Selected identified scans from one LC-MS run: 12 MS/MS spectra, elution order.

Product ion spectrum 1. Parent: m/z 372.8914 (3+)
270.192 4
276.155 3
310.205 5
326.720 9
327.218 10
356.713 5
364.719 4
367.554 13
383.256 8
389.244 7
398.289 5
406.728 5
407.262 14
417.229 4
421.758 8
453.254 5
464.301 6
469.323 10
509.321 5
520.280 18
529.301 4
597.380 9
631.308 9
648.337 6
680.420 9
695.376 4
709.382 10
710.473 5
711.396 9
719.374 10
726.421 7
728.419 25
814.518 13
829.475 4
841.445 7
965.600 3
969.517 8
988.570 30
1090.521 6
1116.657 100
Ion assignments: 1116.657: precursor, 728.419: b6, 520.280: y4, 469.323: b4, 719.374: y6, 631.308: y5-NH3, 711.396: b6-NH3, 597.380: b5, 389.244: y3, 648.337: y5, 398.289: b3, 270.192: b2, 364.719: b6++, 276.155: y2
Ranked matches:
- RLKAQMIEK, firm, 99%
Elemental formula: C48H89N15O13S
Backbone bonds with an ion: 6 of 8
Measured neutral mass: 1115.652 Da

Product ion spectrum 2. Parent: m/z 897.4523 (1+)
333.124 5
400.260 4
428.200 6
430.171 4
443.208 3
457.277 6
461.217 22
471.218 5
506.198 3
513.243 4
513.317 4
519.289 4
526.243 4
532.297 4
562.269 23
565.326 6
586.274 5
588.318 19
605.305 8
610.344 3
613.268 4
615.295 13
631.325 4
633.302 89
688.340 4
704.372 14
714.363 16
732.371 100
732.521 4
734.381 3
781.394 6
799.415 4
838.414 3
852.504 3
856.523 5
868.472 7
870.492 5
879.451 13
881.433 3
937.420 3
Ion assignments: 732.371: b8, 633.302: b7, 562.269: b6, 461.217: b5, 714.363: b8-H2O, 704.372: a8, 879.451: precursor-H2O, 615.295: b7-H2O, 605.305: a7, 565.326: y5, 333.124: b4, 400.260: int KTAV, 443.208: b5-H2O
Ranked matches:
- SGMGKTAVF, firm, 99%
Elemental formula: C39H64N10O12S
Backbone bonds with an ion: 5 of 8
Measured neutral mass: 896.445 Da

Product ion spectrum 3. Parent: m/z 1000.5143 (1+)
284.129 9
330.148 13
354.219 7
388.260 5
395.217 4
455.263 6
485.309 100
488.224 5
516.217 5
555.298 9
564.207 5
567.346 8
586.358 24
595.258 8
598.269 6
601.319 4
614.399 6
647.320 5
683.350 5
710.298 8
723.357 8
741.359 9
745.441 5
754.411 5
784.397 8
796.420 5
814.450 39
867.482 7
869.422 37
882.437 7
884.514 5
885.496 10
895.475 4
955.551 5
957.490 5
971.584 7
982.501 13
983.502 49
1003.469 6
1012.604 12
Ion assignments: 485.309: y4, 983.502: precursor-NH3, 814.450: y7, 869.422: b8, 586.358: y5, 330.148: int PMT, 982.501: precursor-H2O, 885.496: y8, 555.298: int PMTPK, 284.129: b3, 741.359: b7, 595.258: b6-H2O, 723.357: b7-H2O, 354.219: int PKQ, 867.482: y8-H2O, 455.263: int TPKQ, 796.420: y7-H2O, 516.217: b5, 488.224: a5, 388.260: y3, 683.350: int PMTPKQ
Ranked matches:
- DAPMTPKQI, firm, 99%
Elemental formula: C43H73N11O14S
Backbone bonds with an ion: 8 of 8
Measured neutral mass: 999.507 Da

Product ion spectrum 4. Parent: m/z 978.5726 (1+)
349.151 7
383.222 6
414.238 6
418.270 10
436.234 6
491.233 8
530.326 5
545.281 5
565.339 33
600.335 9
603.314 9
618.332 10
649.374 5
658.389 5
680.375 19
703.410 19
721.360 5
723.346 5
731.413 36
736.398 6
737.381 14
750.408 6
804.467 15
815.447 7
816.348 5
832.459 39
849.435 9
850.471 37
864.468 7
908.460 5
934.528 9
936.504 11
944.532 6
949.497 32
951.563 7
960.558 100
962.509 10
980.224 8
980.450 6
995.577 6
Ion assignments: 960.558: precursor-H2O, 832.459: b8, 850.471: y8, 731.413: b7, 565.339: y5, 680.375: y6, 703.410: a7, 804.467: a8, 737.381: y7, 618.332: b6, 418.270: y4, 815.447: b8-NH3, 414.238: b4
Ranked matches:
- KIGDFGLTK, firm, 99%
Elemental formula: C45H75N11O13
Backbone bonds with an ion: 8 of 8
Measured neutral mass: 977.565 Da

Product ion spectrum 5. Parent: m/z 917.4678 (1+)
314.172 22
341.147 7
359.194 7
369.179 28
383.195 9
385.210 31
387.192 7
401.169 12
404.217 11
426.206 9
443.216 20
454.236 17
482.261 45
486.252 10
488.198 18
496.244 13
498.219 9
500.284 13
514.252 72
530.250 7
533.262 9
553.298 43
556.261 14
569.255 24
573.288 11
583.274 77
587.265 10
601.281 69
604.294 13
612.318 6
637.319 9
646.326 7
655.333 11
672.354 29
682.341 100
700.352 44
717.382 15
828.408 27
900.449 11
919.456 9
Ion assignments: 682.341: b7-H2O, 583.274: b6-H2O, 514.252: b5, 601.281: b6, 700.352: b7, 385.210: b4, 672.354: a7, 828.408: b8, 314.172: b3, 443.216: int EIAE, 717.382: y7, 604.294: y6, 496.244: b5-H2O, 900.449: precursor-NH3, 573.288: a6, 404.217: y4, 587.265: y6-NH3, 486.252: a5, 533.262: y5, 387.192: y4-NH3
Ranked matches:
- AEIAESVQA, good, 95%
Elemental formula: C38H64N10O16
Backbone bonds with an ion: 7 of 8
Measured neutral mass: 916.461 Da

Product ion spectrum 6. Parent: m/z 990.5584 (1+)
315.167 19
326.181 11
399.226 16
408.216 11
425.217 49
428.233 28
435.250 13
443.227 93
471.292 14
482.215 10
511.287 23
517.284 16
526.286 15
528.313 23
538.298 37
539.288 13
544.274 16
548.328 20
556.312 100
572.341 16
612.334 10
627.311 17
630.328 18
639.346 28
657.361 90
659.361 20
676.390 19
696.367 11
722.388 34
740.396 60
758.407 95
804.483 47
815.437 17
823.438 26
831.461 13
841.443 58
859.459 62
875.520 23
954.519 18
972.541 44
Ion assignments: 556.312: b5, 758.407: b7, 443.227: b4, 657.361: b6, 859.459: b8, 740.396: b7-H2O, 841.443: b8-H2O, 425.217: b4-H2O, 804.483: y7, 972.541: precursor-H2O, 538.298: b5-H2O, 639.346: b6-H2O, 875.520: y8, 528.313: a5, 659.361: y6-NH3, 548.328: y5, 676.390: y6, 315.167: b3, 471.292: int KQLT, 831.461: a8, 435.250: y4, 539.288: b5-NH3
Ranked matches:
- DAKQLTTTI, firm, 99%
Elemental formula: C42H75N11O16
Backbone bonds with an ion: 8 of 8
Measured neutral mass: 989.551 Da

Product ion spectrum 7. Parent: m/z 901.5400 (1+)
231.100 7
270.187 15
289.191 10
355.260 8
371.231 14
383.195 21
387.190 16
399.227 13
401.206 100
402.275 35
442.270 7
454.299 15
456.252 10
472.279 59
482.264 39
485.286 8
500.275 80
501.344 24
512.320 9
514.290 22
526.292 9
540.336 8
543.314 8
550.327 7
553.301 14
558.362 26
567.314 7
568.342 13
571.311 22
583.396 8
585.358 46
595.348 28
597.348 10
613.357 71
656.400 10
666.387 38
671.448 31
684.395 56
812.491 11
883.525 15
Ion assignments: 401.206: b4, 500.275: b5, 613.357: b6, 472.279: a5, 684.395: b7, 585.358: a6, 482.264: b5-H2O, 666.387: b7-H2O, 402.275: y4, 671.448: y7, 595.348: b6-H2O, 558.362: y6, 501.344: y5, 383.195: b4-H2O, 270.187: int IGV, 883.525: precursor-H2O, 399.227: int EIGV, 812.491: b8, 289.191: y3, 656.400: a7, 231.100: b2
Ranked matches:
- TEIGVLAKA, firm, 99%
Elemental formula: C40H72N10O13
Backbone bonds with an ion: 7 of 8
Measured neutral mass: 900.533 Da

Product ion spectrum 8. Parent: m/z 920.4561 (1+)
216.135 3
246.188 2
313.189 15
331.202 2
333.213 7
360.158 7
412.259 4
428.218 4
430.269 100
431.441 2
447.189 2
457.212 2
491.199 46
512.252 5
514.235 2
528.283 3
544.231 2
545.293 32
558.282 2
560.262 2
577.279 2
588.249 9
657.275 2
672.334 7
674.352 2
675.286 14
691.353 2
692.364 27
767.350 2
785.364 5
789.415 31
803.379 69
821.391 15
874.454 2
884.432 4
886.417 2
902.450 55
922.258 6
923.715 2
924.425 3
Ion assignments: 430.269: y4, 803.379: b7, 902.450: precursor-H2O, 491.199: b4, 545.293: y5, 789.415: y7, 692.364: y6, 313.189: int PSK, 675.286: b6, 588.249: b5, 333.213: y3, 360.158: int PFD, 672.334: int PFDPSK, 785.364: b7-H2O, 412.259: y4-H2O, 428.218: int DPSK, 216.135: int SK, 447.189: int FDPS, 560.262: a5, 657.275: b6-H2O, 246.188: y2, 457.212: int PFDP, 674.352: y6-H2O
Ranked matches:
- MPFDPSKV, firm, 99%
Elemental formula: C42H65N9O12S
Backbone bonds with an ion: 7 of 7
Measured neutral mass: 919.449 Da

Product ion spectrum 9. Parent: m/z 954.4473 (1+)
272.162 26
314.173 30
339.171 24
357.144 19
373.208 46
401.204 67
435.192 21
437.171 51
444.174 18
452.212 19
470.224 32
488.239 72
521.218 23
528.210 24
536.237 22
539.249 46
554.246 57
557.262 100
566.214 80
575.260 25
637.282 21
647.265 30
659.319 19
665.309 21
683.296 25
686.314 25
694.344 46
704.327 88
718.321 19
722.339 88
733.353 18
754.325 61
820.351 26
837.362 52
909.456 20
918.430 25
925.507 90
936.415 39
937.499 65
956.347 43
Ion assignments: 557.262: b6-H2O, 704.327: b7-H2O, 722.339: b7, 488.239: b5, 401.204: b4, 754.325: y7, 554.246: y5, 837.362: b8, 437.171: int SSFD, 694.344: a7, 373.208: a4, 470.224: b5-H2O, 314.173: int LAE, 272.162: b3, 683.296: y6, 575.260: b6, 536.237: y5-H2O
Ranked matches:
- SLAESSFDV, firm, 99%
Elemental formula: C41H63N9O17
Backbone bonds with an ion: 7 of 8
Measured neutral mass: 953.440 Da

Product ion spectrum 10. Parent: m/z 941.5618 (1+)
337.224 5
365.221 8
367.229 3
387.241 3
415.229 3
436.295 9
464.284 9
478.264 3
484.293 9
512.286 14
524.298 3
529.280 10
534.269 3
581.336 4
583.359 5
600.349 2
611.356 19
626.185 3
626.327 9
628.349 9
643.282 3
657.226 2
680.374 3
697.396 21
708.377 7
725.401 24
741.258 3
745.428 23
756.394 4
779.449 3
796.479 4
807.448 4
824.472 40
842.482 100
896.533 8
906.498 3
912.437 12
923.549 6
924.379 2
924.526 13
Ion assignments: 842.482: y8, 824.472: b8, 725.401: b7, 745.428: y7, 697.396: a7, 611.356: b6, 512.286: int PPGLF, 924.526: precursor-NH3, 529.280: int PGLFN, 626.327: int PPGLFN, 628.349: int PGLFNV, 464.284: b5, 436.295: a5, 365.221: int PPGL, 708.377: b7-NH3, 923.549: precursor-H2O, 583.359: a6, 807.448: b8-NH3, 796.479: a8, 415.229: int PGLF, 478.264: y4
Ranked matches:
- VPPGLFNVV, firm, 99%
Elemental formula: C46H72N10O11
Backbone bonds with an ion: 6 of 8
Measured neutral mass: 940.555 Da

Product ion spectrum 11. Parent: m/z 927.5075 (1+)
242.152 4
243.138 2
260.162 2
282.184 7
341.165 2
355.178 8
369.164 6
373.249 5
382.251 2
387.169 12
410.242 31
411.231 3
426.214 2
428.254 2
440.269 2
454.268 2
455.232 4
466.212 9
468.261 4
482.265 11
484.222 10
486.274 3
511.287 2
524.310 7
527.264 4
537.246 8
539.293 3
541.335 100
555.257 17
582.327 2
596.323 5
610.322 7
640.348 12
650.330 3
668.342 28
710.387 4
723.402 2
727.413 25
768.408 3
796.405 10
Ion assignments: 541.335: y5, 410.242: int PALQ, 668.342: b6, 727.413: y6, 555.257: b5, 640.348: a6, 387.169: b3, 796.405: b7, 484.222: b4, 466.212: b4-H2O, 537.246: b5-H2O, 355.178: int AWP, 524.310: y5-NH3, 282.184: int PAL, 373.249: y3, 242.152: y2-H2O, 468.261: int WPAL, 527.264: a5, 710.387: y6-NH3, 650.330: b6-H2O, 768.408: a7, 260.162: y2, 426.214: int AWPA
Ranked matches:
- EAWPALQI, firm, 99%
Elemental formula: C44H66N10O12
Backbone bonds with an ion: 6 of 7
Measured neutral mass: 926.500 Da

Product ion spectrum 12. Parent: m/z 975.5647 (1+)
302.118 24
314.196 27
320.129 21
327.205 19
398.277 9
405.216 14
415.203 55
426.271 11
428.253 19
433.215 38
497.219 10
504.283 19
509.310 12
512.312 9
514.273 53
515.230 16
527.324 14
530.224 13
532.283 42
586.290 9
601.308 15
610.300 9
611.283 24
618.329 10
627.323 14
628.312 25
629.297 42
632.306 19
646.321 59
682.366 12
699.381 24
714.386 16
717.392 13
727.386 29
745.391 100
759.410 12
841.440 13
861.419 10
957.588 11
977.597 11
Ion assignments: 745.391: b7, 646.321: b6, 415.203: b4-H2O, 514.273: b5-H2O, 532.283: b5, 629.297: b6-NH3, 433.215: b4, 727.386: b7-H2O, 628.312: b6-H2O, 320.129: b3, 428.253: int TLVN, 327.205: int LVN, 504.283: a5, 405.216: a4, 717.392: a7, 841.440: b8-NH3, 426.271: y4-H2O, 618.329: a6
Ranked matches:
- SMTLVNVLV, firm, 99%
Elemental formula: C43H78N10O13S
Backbone bonds with an ion: 5 of 8
Measured neutral mass: 974.557 Da

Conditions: Sampled organism(s): Homo sapiens. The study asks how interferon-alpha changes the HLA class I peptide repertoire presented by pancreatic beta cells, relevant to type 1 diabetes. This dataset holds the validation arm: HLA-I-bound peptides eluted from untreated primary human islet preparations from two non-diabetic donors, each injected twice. Protease: none. Instrument for these spectra: timsTOF SCP.